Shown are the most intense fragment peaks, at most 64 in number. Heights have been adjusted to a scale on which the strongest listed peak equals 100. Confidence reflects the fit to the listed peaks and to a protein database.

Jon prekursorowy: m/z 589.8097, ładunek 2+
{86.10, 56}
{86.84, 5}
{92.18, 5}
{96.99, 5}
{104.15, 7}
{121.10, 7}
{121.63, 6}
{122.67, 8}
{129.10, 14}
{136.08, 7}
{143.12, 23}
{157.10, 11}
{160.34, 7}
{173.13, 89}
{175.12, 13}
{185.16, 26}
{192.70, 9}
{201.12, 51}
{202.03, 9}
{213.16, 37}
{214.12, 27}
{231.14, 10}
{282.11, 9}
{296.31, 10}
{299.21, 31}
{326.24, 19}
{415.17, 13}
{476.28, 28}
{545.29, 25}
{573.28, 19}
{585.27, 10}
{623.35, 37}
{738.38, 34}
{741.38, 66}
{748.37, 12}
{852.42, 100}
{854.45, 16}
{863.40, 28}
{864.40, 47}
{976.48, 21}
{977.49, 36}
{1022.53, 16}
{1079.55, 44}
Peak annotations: 852.42 is y7 | 86.10 is Imm-L/I | 1079.55 is y10 | 623.35 is y5 | 738.38 is y6 | 476.28 is y4 | 214.12 is b3 | 1022.53 is y9 | 129.10 is a2 | 175.12 is y1 | 157.10 is b2
First choice: VGGINDFTSIR - 99%
Modifications: none; Monoisotopic mass: 1177.6091 Da; Measured neutral mass: 1177.605 Da

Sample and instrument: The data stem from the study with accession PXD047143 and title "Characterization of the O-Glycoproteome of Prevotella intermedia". Species sampled: Prevotella intermedia ATCC 25611 = DSM 20706. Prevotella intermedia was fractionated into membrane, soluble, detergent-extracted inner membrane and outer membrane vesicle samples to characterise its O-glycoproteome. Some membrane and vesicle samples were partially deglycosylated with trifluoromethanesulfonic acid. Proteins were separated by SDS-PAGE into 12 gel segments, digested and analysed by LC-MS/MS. Conditions of this sample: strain: ATCC 25611. Proteolytic enzyme: trypsin. The data come from Orbitrap Fusion Lumos.